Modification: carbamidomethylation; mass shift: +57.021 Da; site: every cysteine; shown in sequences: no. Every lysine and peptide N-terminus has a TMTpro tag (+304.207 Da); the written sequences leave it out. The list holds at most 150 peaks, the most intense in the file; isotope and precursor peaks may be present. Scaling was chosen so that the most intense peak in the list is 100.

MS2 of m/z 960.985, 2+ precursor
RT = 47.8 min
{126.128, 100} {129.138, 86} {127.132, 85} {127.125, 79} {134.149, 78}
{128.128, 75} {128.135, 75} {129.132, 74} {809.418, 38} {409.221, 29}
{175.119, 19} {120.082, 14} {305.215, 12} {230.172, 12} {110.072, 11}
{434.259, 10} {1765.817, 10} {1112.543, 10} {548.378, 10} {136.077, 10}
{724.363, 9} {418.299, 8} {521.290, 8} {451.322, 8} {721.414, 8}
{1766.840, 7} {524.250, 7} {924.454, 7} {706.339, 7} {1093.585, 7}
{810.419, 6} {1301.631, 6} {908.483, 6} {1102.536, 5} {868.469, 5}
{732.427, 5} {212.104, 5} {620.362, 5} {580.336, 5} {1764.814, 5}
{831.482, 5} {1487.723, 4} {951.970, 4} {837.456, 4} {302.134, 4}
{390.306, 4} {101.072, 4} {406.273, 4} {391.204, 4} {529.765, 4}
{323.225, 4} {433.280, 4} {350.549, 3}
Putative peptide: ESVTFEDVSVDFSR - 0.99
Matched intensity: 84%; Backbone bonds with an ion: 10 of 13; Protein: Zinc finger with KRAB and SCAN domains 16 (Zkscan16, A2ALW2); Order not shown by the fragments: V8-V10, F12-S13
Assignments:
120.08 imm. F
126.13 tag reporter
127.13 tag reporter
127.13 tag reporter
128.13 tag reporter
128.14 tag reporter
129.13 tag reporter
129.14 tag reporter
134.15 tag reporter
175.12 y1
302.13 int DVS
305.22 intact tag
391.20 y3-H2O
409.22 y3
434.26 b1
521.29 b2
524.25 y4
620.36 b3
721.41 b4
809.42 y7
810.42 y7 iso1
868.47 b5
924.45 y8
951.97 precursor-H2O 2+
1112.54 b7
1301.63 y11
1487.72 y13

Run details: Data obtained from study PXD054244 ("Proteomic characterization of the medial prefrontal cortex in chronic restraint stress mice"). Source species: Mus musculus. Experimental condition: material: medial prefrontal cortex. Cleavage enzyme: trypsin. Source instrument: Orbitrap Fusion Lumos.